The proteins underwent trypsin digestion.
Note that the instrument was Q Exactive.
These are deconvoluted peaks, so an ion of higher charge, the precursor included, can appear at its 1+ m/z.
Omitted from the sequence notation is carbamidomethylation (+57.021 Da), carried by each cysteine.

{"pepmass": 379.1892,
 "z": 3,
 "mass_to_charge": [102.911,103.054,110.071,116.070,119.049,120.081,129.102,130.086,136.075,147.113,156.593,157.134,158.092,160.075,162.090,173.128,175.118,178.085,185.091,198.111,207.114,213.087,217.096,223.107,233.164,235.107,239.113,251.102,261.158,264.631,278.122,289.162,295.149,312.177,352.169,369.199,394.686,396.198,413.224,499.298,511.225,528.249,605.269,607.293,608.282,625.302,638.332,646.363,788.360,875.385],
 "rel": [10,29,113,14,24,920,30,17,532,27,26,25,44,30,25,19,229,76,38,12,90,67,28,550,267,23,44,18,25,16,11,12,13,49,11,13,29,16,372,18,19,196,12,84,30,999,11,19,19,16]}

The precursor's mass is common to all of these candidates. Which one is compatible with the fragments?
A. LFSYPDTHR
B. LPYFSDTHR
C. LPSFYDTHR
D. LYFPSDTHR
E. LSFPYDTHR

A

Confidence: 99%
What each peak is: 625.302 [y5] | 120.081 [immonium F] | 223.107 [int SY-28] | 136.075 [immonium Y] | 413.224 [y3] | 233.164 [a2] | 175.118 [y1] | 528.249 [y4] | 110.071 [immonium H] | 207.114 [y3(2+)] | 607.293 [y5-18] | 213.087 [int PD] | 312.177 [y2] | 158.092 [y1-17] | 239.113 [int TH] | 185.091 [int PD-28] | 608.282 [y5-17] | 394.686 [y6(2+)] | 217.096 [int FS-18] | 156.593 [y2(2+)] | 261.158 [b2] | 235.107 [int FS] | 788.360 [y6] | 511.225 [y4-17] | 251.102 [int SY] | 875.385 [y7] | 264.631 [y4(2+)] | 396.198 [y3-17] | 295.149 [y2-17] | 198.111 [y3-18(2+)]